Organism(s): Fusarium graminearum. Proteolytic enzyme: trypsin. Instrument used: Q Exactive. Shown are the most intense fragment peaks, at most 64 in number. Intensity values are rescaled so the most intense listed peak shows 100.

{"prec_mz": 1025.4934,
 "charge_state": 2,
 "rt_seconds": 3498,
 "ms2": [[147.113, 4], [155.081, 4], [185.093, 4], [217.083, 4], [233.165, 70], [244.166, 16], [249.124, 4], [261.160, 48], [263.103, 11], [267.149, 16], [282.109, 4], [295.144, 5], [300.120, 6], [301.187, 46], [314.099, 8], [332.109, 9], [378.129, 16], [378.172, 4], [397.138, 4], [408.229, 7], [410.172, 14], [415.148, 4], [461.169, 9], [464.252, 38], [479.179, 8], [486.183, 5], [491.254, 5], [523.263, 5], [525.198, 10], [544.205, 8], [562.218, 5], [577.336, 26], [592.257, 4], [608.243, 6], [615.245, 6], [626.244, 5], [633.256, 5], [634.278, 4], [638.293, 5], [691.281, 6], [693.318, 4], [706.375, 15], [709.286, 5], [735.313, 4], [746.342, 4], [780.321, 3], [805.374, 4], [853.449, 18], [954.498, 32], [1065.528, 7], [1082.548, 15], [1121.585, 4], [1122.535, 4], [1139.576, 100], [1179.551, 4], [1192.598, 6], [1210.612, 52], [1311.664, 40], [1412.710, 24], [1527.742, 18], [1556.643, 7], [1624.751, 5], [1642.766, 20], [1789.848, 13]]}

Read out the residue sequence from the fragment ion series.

Precursor record: m/z 1025.4934 | charge 2+ | neutral mass 2048.972 Da.

y ladder from the C-terminus, baseline water + proton = 19.018:
y1 147.113: +128.095 = K
y2 244.166: +97.053 = P
y3 301.187: +57.021 = G
y4 464.252: +163.065 = Y
y5 577.336: +113.084 = L/I
y6 706.375: +129.039 = E
y7 853.449: +147.074 = F
y8 954.498: +101.049 = T
y9 1082.548: +128.050 = Q
y10 1139.576: +57.028 = G
y11 1210.612: +71.036 = A
y12 1311.664: +101.052 = T
y13 1412.710: +101.046 = T
y14 1527.742: +115.032 = D
y15 1642.766: +115.024 = D
y16 1789.848: +147.082 = F
The gap from the last y ion to the whole peptide (MH+) is 260.13, which corresponds to possibly L/I + M(+15.99), or P + Y (order not shown)

b-ion ladder, read starting at the N-terminus, from a single proton (1.007):
b2 261.160: +260.153 = possibly F + L/I (order not shown)
b3 408.229: +147.069 = F
b4 523.263: +115.034 = D

Sequence with mass gaps: [260.153]FDDTTAGQTFELYGPK. Leu and Ile weigh the same, so both are written L.

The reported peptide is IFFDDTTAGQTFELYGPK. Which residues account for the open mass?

IF accounts for the 260.153 gap (calc. 260.152).
Peptide mass: 2048.973 Da (calculated).

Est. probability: 99%
Interpreted peaks:
y1: 147.113
y2: 244.166
y3: 301.187
y4: 464.252
y5: 577.336
y6: 706.375
y7: 853.449
y8: 954.498
y9: 1082.548
y10: 1139.576
y11: 1210.612
y12: 1311.664
y13: 1412.710
y14: 1527.742
y15: 1642.766
y16: 1789.848
b2: 261.160
b3: 408.229
b4: 523.263
y9-NH3: 1065.528
y11-H2O: 1192.598
y15-H2O: 1624.751
a2: 233.165
int. GP: 155.081
int. DT: 217.083
int. TF: 249.124
int. FD: 263.103
int. FF-CO: 267.149
int. FF: 295.144
int. DDT-H2O: 314.099
int. DDT: 332.109
int. FDD: 378.129
int. FFD: 410.172
int. FDDT: 479.179
int. TFEL: 491.254
int. FFDD: 525.198